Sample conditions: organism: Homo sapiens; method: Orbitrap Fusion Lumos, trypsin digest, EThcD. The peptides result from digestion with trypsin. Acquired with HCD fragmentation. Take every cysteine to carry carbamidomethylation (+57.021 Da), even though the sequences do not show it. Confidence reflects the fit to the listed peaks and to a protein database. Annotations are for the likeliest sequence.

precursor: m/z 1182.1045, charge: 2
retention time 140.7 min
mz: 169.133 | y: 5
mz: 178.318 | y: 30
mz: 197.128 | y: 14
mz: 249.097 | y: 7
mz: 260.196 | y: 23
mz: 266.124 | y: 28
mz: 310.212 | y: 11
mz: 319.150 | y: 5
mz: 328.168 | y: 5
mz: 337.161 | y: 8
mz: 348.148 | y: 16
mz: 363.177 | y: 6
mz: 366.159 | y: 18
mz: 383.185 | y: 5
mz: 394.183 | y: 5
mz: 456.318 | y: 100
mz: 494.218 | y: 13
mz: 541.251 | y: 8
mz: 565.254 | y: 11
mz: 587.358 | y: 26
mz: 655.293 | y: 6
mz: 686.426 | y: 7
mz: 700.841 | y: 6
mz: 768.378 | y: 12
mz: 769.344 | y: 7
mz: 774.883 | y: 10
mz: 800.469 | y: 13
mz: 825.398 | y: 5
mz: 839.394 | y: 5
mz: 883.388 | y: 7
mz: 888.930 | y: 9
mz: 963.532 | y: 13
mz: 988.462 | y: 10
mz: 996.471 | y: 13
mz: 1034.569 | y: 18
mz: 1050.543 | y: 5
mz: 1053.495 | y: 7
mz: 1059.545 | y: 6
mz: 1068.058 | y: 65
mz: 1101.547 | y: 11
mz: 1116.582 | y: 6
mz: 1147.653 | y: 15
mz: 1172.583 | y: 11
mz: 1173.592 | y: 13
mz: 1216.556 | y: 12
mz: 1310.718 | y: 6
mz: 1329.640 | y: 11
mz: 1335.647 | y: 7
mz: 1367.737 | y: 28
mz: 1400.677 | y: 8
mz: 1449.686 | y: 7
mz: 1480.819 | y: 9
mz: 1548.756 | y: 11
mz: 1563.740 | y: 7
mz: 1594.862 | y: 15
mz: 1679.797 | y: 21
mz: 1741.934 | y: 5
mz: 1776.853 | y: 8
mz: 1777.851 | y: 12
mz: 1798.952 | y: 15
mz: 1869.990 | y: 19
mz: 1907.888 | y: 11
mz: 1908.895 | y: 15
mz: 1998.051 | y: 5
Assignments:
- 260.196: y2
- 456.318: y4
- 587.358: y5
- 686.426: y6
- 800.469: y7
- 963.532: y8
- 1034.569: y9
- 1147.653: y10
- 1310.718: y11
- 1367.737: y12
- 1480.819: y13
- 1594.862: y14
- 1741.934: y15
- 1798.952: y16
- 1869.990: y17
- 1998.051: y18
- 1068.058: y19^2
- 1116.582: y20^2
- 366.159: b3
- 494.218: b4
- 565.254: b5
- 769.344: b7
- 883.388: b8
- 996.471: b9
- 1053.495: b10
- 1216.556: b11
- 1329.640: b12
- 1400.677: b13
- 700.841: b13^2
- 1563.740: b14
- 839.394: b15^2
- 1776.853: b16
- 888.930: b16^2
- 1907.888: b17
- 1059.545: y19-NH3^2
- 348.148: b3-H2O
- 1173.592: precursor-NH3^2
- 169.133: PV-CO internal
- 197.128: PV internal
- 266.124: HQ internal
- 310.212: PVI internal
- 328.168: VMP internal
- 337.161: HQA internal
- 363.177: PHQ internal
- 394.183: HQAG internal
- 1777.851: b16+i
- 1908.895: b17+i
Assignment: MPHQAGFNLGYIAYNVMPVIK, 99%
PTMs: none
Chemical formula: C110H167N27O27S2
Matched intensity: 80%
Bond coverage: 18 of 20
Precursor neutral mass: 2362.194 Da